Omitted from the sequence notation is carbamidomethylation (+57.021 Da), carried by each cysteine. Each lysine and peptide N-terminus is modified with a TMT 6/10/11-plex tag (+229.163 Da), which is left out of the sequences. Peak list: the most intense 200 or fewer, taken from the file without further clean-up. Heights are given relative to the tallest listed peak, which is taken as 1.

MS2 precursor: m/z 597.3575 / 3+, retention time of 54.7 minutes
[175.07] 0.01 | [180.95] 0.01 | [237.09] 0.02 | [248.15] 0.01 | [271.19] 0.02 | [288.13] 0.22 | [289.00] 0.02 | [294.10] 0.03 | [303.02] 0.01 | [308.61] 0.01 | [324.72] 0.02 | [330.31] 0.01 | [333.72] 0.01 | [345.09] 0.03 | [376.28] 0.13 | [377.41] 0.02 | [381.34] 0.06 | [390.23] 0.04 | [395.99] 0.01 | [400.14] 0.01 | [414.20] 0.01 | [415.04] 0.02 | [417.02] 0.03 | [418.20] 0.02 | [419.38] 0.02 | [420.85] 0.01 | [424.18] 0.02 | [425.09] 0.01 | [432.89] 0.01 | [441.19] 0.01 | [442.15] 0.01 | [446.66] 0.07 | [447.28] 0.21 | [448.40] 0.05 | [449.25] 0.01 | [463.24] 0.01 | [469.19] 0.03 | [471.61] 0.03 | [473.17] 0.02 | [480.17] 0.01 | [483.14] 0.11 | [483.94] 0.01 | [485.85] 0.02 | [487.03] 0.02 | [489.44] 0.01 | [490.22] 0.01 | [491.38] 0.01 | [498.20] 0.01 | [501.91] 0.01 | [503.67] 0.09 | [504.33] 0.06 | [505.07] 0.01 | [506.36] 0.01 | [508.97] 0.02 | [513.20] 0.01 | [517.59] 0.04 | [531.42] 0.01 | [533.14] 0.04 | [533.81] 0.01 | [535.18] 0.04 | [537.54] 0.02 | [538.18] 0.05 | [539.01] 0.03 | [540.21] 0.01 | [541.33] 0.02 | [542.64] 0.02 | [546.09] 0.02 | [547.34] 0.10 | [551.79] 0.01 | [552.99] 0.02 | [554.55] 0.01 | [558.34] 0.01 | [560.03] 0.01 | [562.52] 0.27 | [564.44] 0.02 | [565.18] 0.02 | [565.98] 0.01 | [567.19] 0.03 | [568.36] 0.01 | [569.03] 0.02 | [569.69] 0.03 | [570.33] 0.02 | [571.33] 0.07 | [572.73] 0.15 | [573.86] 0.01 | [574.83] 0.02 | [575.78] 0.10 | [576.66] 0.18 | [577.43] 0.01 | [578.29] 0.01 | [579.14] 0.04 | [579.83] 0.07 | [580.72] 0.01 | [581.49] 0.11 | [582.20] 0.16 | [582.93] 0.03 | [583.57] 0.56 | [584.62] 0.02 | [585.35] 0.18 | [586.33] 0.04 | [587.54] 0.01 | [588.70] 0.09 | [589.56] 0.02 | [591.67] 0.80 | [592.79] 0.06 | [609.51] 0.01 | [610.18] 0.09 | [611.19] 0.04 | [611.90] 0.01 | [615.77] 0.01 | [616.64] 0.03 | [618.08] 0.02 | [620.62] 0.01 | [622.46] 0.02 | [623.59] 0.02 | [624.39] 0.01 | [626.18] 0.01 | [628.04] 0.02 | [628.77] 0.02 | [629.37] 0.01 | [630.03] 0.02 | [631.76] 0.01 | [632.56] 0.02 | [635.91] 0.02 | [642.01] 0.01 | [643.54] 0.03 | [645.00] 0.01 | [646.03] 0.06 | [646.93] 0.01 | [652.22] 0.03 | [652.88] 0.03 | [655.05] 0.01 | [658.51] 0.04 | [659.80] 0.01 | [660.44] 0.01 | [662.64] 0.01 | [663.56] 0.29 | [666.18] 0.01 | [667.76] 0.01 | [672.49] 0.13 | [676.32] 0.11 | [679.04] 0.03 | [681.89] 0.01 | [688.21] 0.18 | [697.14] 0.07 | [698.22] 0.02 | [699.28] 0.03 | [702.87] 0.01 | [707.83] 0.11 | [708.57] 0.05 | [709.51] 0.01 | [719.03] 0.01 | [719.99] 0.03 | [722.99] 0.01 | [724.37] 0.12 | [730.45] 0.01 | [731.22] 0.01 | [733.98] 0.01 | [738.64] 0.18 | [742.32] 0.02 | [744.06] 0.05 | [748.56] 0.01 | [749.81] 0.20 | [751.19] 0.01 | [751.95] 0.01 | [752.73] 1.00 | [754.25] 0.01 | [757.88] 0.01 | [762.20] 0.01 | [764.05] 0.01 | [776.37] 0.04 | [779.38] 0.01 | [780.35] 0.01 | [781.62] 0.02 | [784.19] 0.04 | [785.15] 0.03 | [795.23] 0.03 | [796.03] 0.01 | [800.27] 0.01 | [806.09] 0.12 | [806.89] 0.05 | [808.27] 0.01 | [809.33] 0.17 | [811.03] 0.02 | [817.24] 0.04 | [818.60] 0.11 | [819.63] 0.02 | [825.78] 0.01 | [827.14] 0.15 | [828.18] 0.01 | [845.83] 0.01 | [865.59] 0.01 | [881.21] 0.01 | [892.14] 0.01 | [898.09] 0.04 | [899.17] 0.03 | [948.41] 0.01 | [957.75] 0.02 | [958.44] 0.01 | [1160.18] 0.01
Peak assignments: y1 at 376.28 | y2 at 447.28 | y3 at 610.18 | b7(2+) at 503.67 | b8(2+) at 547.34 | b10(2+) at 672.49 | b11(2+) at 707.83 | b10-H2O(2+) at 663.56 | precursor-H2O(3+) at 591.67 | y1 13C at 377.41 | y2 13C at 448.40 | y3 13C at 611.19
Peptide candidates:
  VIHSILNSSYAK, very strong, 98%
Modifications: only the fixed ones | Elemental formula: C76[13C]8H138N18[15N]2O22 | Calculated monoisotopic mass: 1789.0504 Da | Precursor mass error: +0.2 ppm | Bond coverage: 5 of 11 | Residues the ladder does not order: V1-N7

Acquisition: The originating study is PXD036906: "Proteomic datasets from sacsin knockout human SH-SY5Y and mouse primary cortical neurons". The sample is from Mus musculus. The digestion used trypsin. Fragmentation technique: CID. Fragment masses are of low resolution, good to about 0.5 m/z.